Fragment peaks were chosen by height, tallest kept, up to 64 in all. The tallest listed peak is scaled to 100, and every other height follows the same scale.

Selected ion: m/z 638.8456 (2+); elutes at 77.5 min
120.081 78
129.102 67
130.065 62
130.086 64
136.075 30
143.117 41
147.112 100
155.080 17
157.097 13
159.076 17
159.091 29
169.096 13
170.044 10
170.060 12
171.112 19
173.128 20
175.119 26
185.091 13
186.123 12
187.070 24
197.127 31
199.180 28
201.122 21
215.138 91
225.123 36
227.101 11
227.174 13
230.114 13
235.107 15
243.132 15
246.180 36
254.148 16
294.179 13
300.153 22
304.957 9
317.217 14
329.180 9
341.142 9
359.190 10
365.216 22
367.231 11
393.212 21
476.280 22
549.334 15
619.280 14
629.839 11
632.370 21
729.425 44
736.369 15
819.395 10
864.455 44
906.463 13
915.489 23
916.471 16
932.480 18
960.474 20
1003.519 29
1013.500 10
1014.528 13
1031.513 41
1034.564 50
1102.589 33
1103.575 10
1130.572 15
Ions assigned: {"147.112": "y1", "246.180": "y2", "317.217": "y3", "864.455": "y7", "1034.564": "y9", "243.132": "b2", "300.153": "b3", "960.474": "b8", "1031.513": "b9", "1130.572": "b10", "129.102": "y1-H2O", "130.086": "y1-NH3", "225.123": "b2-H2O", "1013.500": "b9-H2O", "215.138": "a2", "932.480": "a8", "1003.519": "a9", "1102.589": "a10", "629.839": "parent-H2O²⁺", "159.091": "imm. W"}
Candidate: ELGIWEPLAVK, carrying a sodium ion in place of a proton (+21.982 Da) at an undetermined site
Match confidence: 0.90
Runners-up: nothing close
Protein: T-complex protein 1 subunit gamma (Cct3, P80318)
Taxon: Mus musculus
Neutral mass: 1275.677 Da

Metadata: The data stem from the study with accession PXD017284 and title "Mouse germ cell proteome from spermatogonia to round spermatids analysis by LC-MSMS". Sample origin: Mus musculus. Sample conditions: material: male germ cells; fraction: fraction 2. Proteins were subjected to digestion with trypsin. Setup: Q Exactive HF, HCD.